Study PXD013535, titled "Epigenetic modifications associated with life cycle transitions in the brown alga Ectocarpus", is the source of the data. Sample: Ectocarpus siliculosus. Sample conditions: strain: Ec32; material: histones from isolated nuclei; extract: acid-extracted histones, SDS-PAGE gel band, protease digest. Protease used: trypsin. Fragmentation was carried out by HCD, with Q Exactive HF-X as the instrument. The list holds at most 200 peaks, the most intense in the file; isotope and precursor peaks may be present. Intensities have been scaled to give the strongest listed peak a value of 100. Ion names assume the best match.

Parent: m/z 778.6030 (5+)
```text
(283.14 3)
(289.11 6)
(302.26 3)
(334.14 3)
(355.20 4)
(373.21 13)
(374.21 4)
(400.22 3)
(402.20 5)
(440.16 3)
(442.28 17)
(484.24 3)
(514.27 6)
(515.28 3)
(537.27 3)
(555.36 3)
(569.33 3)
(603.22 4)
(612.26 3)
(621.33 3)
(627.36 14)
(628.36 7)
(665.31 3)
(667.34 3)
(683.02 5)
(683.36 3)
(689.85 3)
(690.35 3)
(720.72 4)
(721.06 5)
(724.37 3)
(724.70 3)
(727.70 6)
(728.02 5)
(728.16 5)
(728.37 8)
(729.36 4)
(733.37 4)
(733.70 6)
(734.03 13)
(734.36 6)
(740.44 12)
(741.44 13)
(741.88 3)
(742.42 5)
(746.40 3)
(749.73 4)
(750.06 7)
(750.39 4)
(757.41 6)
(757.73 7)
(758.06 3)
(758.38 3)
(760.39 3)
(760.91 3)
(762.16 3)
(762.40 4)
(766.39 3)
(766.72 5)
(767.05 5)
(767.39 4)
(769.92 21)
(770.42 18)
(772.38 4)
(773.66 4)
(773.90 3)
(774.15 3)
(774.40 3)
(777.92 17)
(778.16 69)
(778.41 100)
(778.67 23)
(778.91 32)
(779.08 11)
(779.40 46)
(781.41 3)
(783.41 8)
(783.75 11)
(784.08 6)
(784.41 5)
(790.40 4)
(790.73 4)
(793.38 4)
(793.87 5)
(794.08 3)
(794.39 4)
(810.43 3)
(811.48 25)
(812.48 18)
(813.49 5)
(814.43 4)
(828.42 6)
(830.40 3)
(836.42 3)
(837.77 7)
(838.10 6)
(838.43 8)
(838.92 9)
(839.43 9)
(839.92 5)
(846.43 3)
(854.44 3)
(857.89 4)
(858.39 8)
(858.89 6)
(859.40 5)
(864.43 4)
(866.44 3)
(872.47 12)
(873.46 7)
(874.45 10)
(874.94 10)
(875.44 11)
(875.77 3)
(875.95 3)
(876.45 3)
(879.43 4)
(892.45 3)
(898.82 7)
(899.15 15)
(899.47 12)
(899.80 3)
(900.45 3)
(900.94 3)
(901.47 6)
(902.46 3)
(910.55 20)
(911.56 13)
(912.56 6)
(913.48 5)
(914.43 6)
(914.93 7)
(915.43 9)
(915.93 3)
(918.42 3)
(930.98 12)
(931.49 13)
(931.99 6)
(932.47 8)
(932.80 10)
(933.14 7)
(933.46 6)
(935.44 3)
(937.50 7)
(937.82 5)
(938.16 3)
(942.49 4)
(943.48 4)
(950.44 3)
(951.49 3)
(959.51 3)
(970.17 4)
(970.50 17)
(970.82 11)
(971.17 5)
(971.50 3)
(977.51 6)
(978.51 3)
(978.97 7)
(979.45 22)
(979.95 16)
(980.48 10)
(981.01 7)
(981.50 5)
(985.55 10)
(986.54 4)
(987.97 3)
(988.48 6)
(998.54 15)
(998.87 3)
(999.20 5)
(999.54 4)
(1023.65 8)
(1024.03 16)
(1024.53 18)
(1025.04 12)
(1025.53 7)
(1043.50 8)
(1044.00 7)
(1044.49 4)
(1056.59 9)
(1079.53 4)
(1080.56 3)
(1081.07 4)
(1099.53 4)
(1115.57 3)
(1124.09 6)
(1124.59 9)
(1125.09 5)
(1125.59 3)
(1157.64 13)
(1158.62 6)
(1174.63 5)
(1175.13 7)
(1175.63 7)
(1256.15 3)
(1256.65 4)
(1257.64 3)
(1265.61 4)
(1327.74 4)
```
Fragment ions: y3+ 373.21, y5+ 569.33, y13++ 741.88, y14++ 810.43, y15++ 838.92, y16++ 874.45, y17++ 930.98, y19++ 1024.03, y19+++ 683.02, y20++ 1080.56, y20+++ 720.72, y21++ 1124.09, y21+++ 749.73, y22++ 1174.63, y22+++ 783.41, y23++ 1256.15, y23+++ 837.77, y25+++ 913.48, y26+++ 942.49, b3+ 289.11, b4+ 402.20, b8+ 814.43, b9+ 901.47, b12+ 1265.61, b13++ 689.85, y3-H2O+ 355.20, y13-NH3++ 733.37, y15-NH3++ 830.40, y21-NH3++ 1115.57, y19+++ iso1 683.36, b13++ iso1 690.35, y20+++ iso1 721.06, y21+++ iso1 750.06, y22+++ iso1 783.75, y22+++ iso2 784.08, y22+++ iso3 784.41, y23+++ iso1 838.10, y23+++ iso2 838.43, y15++ iso1 839.43, y17++ iso1 931.49, y17++ iso2 931.99, y19++ iso1 1024.53, y19++ iso2 1025.04, y19++ iso3 1025.53, y20++ iso1 1081.07, y21++ iso1 1124.59, y21++ iso2 1125.09, y21++ iso3 1125.59, y22++ iso1 1175.13, y22++ iso2 1175.63, y23++ iso1 1256.65
Peptide call: SSNINGKLSYSNLYTSISVLAGHYASYGPKFPVPEK
Assignment confidence: 0.90
Close rivals: none
Formula: C178H270N44O54
Precursor error: +1.3 ppm
Bond coverage: 19 of 35
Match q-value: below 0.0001
Probable co-eluting peptide: AEVDPNKRAGEMTADEIEKLVAIIQNPR [z=4] - y4+ 514.27, y5+ 627.36, y6+ 740.44, y7+ 811.48, y8+ 910.55, b9+ 981.50